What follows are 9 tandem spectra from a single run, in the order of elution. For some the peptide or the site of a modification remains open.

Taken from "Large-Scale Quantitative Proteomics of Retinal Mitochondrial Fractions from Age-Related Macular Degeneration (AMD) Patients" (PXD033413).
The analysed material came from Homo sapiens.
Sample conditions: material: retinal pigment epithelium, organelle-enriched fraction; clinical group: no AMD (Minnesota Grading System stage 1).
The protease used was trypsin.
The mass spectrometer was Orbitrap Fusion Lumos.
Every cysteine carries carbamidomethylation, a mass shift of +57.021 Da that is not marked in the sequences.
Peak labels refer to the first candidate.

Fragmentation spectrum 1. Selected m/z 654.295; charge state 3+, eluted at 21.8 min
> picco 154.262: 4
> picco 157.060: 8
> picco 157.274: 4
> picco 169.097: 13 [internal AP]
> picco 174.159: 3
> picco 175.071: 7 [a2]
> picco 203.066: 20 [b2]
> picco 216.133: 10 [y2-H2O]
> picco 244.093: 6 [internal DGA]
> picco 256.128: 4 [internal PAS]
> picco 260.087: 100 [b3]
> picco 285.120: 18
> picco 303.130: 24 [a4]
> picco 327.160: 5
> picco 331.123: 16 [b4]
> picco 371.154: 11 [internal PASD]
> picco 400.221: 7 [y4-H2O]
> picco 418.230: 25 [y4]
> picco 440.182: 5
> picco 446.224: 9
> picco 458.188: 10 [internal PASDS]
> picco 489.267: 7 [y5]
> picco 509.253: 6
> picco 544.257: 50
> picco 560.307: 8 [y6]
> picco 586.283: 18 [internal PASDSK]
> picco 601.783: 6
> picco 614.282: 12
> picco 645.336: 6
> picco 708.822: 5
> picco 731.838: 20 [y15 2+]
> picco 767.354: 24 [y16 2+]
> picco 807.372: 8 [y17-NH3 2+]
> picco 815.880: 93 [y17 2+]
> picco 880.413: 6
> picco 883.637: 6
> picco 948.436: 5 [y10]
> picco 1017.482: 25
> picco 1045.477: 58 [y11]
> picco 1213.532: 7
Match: SDGAPASDSKPGS[Formyl]SEAAPSSK [35%]; alternatively SDGAPASDSKPGSS[Formyl]EAAPSSK [35%]; alternatively SDGAPAS[Formyl]DSKPGSSEAAPSSK [5%]; alternatively SDGAPASDS[Formyl]KPGSSEAAPSSK [5%]
These differ only in where the modification sits.
Organism: Homo sapiens

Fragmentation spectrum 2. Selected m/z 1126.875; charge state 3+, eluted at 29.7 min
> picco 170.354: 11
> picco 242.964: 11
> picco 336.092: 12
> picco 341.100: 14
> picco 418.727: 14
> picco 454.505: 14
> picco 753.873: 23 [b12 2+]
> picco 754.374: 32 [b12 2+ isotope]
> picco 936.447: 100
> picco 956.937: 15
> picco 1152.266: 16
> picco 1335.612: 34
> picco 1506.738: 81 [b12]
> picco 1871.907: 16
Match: QRRHYSFTEATENLHHGLPASGGPANAGNMR selected as M+2 [55%]

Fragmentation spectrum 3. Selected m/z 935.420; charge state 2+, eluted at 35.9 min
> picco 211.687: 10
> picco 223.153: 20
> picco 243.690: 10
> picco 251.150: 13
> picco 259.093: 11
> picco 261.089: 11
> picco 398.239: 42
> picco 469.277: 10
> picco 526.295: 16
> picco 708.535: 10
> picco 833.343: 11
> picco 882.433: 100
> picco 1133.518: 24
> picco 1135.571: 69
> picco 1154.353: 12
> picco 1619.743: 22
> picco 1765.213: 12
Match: unknown

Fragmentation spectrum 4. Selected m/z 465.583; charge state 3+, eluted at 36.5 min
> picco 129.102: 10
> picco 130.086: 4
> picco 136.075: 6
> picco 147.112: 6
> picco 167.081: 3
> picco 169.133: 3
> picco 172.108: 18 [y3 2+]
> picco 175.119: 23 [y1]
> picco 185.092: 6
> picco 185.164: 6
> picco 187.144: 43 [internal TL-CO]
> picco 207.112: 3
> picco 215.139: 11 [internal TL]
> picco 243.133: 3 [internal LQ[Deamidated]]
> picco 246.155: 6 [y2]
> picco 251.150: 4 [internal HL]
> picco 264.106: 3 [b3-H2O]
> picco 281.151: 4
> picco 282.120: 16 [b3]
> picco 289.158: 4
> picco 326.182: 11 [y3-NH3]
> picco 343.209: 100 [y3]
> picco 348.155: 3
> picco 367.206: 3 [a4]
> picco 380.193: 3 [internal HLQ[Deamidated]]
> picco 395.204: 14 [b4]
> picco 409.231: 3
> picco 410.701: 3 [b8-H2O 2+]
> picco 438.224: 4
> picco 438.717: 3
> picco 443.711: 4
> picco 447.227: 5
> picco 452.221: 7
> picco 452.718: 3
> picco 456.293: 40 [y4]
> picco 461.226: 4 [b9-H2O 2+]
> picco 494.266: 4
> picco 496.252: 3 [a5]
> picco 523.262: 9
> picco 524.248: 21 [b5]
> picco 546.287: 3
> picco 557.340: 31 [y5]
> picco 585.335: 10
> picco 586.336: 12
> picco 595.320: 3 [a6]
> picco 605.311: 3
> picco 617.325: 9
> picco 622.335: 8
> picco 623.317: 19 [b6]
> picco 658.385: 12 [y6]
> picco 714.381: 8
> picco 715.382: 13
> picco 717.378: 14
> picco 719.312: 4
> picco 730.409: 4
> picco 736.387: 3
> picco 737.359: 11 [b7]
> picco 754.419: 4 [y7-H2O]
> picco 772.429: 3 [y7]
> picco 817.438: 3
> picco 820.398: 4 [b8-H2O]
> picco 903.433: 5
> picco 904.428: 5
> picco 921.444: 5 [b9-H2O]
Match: SGHLQ[Deamidated]VNTTLPAR [98%]
Organism: Homo sapiens

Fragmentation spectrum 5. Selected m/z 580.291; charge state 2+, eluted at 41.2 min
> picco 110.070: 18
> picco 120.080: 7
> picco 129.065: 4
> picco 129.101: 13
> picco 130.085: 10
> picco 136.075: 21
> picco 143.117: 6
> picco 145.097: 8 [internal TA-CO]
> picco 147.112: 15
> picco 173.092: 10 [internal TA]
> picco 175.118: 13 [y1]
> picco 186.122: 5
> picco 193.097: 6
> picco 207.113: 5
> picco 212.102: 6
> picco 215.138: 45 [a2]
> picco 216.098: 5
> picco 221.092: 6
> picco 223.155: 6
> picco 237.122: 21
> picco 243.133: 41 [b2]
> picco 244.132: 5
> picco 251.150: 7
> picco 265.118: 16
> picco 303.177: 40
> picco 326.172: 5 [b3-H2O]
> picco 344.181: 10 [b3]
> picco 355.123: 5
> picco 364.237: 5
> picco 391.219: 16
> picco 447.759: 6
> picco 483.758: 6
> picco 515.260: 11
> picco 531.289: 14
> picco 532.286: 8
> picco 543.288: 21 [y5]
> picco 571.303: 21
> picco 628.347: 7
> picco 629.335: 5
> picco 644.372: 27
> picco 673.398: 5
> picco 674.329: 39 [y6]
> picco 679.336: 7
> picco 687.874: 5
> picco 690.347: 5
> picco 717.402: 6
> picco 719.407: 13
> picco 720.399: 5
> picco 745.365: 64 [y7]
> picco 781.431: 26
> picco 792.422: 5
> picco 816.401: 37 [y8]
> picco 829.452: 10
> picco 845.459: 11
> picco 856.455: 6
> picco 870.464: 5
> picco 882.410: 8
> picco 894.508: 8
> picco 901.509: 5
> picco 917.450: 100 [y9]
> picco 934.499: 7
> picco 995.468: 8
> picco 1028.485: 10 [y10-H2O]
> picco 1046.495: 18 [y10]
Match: IETAAMD[Dehydrated]GTLR [65%]; alternatively IETAAMDGT[Dehydrated]LR [20%]
These differ only in where the modification sits.
Organism: Homo sapiens

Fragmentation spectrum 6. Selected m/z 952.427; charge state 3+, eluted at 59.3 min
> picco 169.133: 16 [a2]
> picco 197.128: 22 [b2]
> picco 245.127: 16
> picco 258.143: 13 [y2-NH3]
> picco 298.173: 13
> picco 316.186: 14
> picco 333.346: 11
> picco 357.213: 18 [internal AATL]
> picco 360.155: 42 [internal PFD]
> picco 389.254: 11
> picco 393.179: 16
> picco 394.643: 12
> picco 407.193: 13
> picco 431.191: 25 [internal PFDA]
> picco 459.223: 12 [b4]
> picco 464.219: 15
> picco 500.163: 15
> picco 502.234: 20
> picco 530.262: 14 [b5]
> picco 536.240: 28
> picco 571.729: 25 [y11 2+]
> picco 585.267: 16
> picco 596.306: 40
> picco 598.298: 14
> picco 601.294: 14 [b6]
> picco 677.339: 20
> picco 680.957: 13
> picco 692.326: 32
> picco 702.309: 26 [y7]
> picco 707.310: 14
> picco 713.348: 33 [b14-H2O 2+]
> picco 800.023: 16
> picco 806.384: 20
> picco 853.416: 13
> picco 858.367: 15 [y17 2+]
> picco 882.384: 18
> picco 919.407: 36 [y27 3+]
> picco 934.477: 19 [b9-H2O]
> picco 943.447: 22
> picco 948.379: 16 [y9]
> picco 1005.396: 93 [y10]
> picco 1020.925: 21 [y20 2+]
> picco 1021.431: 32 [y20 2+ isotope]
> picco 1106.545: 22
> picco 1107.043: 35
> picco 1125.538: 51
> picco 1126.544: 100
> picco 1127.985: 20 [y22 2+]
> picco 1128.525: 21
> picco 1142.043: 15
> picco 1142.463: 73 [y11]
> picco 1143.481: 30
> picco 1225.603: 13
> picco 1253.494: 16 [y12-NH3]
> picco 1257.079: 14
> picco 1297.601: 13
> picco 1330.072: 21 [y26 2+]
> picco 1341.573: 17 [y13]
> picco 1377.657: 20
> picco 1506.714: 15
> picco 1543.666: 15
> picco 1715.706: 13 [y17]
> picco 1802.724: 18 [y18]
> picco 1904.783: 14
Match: VPFDAATLHTSTAMAAQHGMDD[Dehydrated]DGTGQK [15%]; alternatively VPFDAATLHTSTAMAAQHGMDDD[Dehydrated]GTGQK [15%]; alternatively VPFDAATLHTSTAMAAQHGMDDDGT[Dehydrated]GQK [5%]
These differ only in where the modification sits.

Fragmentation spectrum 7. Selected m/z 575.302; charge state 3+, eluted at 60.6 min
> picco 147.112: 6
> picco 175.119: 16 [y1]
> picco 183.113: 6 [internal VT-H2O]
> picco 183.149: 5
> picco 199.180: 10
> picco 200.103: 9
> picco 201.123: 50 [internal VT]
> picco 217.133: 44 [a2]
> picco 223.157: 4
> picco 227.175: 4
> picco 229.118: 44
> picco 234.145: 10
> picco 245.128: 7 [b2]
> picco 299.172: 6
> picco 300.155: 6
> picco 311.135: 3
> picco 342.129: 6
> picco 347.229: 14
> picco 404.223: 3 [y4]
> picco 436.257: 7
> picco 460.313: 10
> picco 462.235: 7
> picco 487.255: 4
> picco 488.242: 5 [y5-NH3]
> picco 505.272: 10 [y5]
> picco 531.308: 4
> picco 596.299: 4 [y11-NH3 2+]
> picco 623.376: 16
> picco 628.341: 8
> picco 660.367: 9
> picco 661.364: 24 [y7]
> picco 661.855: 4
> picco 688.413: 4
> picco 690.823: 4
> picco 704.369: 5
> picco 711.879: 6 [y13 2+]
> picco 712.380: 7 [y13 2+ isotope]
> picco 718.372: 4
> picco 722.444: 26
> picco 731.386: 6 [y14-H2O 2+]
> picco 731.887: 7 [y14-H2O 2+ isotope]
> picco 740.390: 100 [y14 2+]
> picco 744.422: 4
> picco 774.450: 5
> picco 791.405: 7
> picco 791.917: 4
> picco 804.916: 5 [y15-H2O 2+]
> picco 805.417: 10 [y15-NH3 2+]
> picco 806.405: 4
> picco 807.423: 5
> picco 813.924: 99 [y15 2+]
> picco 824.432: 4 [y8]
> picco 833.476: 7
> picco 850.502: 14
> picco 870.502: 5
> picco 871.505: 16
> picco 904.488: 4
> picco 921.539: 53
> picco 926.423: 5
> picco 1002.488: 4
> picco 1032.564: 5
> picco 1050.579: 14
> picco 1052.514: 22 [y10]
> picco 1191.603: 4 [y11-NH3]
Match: PFGTIRPMYGVTASAR [99%]
Organism: Homo sapiens

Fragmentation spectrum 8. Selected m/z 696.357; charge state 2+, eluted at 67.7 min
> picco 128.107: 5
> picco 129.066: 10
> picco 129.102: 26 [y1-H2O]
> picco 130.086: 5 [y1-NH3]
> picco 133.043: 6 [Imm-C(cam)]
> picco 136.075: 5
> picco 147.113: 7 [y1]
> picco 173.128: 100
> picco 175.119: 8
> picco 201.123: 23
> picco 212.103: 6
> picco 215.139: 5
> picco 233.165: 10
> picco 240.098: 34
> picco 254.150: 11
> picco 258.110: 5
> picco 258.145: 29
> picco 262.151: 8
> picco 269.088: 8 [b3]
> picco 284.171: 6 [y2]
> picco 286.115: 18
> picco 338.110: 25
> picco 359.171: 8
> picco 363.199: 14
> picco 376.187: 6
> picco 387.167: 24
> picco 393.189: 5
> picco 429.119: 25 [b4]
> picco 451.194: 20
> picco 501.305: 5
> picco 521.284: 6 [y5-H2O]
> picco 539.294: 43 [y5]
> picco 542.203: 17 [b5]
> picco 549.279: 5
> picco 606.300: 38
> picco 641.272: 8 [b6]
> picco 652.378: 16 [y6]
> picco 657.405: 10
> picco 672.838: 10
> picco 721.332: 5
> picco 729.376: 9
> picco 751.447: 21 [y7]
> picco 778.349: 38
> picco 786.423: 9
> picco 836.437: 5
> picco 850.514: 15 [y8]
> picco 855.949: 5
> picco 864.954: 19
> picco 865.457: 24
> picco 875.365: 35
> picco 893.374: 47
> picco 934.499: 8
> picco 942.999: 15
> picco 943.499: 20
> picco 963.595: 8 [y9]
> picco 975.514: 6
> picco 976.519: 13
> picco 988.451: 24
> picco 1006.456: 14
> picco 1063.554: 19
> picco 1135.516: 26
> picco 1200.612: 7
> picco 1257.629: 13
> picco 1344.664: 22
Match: N[Ammonia-loss]NGCLVVLPGTHK [35%]; alternatively NN[Ammonia-loss]GCLVVLPGTHK [35%]
These differ only in where the modification sits.

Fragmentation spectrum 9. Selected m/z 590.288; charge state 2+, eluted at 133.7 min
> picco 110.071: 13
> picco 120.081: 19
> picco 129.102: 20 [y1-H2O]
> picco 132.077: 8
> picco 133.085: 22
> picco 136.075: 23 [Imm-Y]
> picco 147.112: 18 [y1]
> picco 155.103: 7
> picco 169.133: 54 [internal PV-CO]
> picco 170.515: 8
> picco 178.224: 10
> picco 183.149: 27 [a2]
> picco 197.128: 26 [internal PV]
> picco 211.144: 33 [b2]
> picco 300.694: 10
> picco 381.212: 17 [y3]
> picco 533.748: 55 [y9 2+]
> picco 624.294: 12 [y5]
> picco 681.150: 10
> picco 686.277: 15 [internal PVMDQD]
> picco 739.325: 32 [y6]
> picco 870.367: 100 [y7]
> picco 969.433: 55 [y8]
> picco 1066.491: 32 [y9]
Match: LPVMDQDYAK [99%]
Organism: Homo sapiens